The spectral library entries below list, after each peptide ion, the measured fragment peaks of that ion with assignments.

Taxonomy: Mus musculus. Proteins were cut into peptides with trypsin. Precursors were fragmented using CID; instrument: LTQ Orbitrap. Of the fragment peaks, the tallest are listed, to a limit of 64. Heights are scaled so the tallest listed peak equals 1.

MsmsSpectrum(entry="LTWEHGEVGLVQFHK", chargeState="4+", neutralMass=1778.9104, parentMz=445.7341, ions=[(174.055, 0.035), (178.278, 0.018), (187.144, 0.034, "a2"), (202.050, 0.027), (215.139, 0.064, "b2"), (287.139, 0.056), (304.164, 0.026), (311.134, 0.029), (315.133, 0.020), (332.160, 0.017), (341.018, 0.068), (351.698, 0.019), (359.028, 0.137), (392.884, 0.019), (394.483, 0.019), (410.203, 0.021), (411.165, 0.028), (411.201, 0.031), (414.740, 0.064, "y7(2+)"), (414.991, 0.054), (417.249, 0.044), (419.243, 0.024), (419.493, 0.032), (419.743, 0.025), (419.959, 0.024), (427.196, 0.016, "b7(2+)"), (428.168, 0.019), (428.214, 0.154), (429.088, 1.000), (429.175, 0.048), (430.547, 0.025), (430.758, 0.019), (431.238, 0.022, "y3"), (433.547, 0.036), (433.876, 0.049), (436.723, 0.039), (437.249, 0.017), (439.879, 0.031), (451.765, 0.036), (460.573, 0.016, "y12(3+)"), (461.758, 0.038), (502.251, 0.281), (508.307, 0.037), (512.798, 0.030), (512.953, 0.019), (516.926, 0.018), (518.246, 0.054), (522.600, 0.635, "y13(3+)"), (525.936, 0.017), (531.607, 0.086), (531.941, 0.100), (541.285, 0.019, "y4-18"), (556.282, 0.301, "y14(3+)"), (557.307, 0.016, "y10(2+)"), (558.793, 0.150), (559.610, 0.302), (560.650, 0.065), (569.302, 0.018), (572.791, 0.091), (574.788, 0.025), (586.296, 0.146), (588.822, 0.073), (617.814, 0.031), (659.314, 0.033)])
Est. probability: 98%

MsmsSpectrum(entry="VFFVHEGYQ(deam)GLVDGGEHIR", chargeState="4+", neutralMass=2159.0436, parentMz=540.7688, ions=[(199.180, 0.014), (219.149, 0.099, "a2"), (227.175, 0.016), (247.144, 0.085, "b2"), (334.677, 0.037, "y6(2+)"), (384.186, 0.012), (392.190, 0.021, "y7(2+)"), (394.211, 0.013, "b3"), (428.203, 0.035), (441.724, 0.046, "y8(2+)"), (451.495, 0.013), (471.754, 0.026), (472.005, 0.015), (472.254, 0.027), (476.239, 0.013), (490.237, 0.012, "b8(2+)"), (495.755, 0.011), (500.567, 0.022), (502.502, 0.012), (504.760, 0.017), (514.024, 0.108), (514.275, 0.043), (520.233, 0.013), (520.567, 0.014), (525.908, 0.014), (526.243, 0.015), (526.777, 0.123, "y10(2+)"), (528.246, 0.011), (531.263, 0.060), (531.511, 0.042), (554.265, 0.013), (554.758, 0.033, "b9(2+)"), (556.597, 0.035, "y15(3+)"), (558.323, 0.013), (566.771, 0.012), (575.274, 0.022), (575.776, 0.028), (589.620, 0.052, "y16(3+)"), (589.954, 0.063, "y16(3+) isotope"), (591.298, 0.034, "y11(2+)"), (627.979, 0.016), (628.670, 0.017), (632.639, 0.025), (632.975, 0.038), (638.314, 0.175), (638.643, 1.000, "y17(3+)"), (649.309, 0.027), (659.371, 0.025), (664.995, 0.050), (669.279, 0.015), (670.999, 0.042), (687.336, 0.023), (687.665, 0.148, "y18(3+)"), (723.303, 0.017), (727.339, 0.038), (731.329, 0.016), (731.830, 0.020), (745.819, 0.013), (746.437, 0.017), (746.859, 0.013, "b13(2+)"), (750.347, 0.014), (783.372, 0.013, "y7"), (855.397, 0.090), (979.465, 0.012, "b8")])
Est. probability: 98%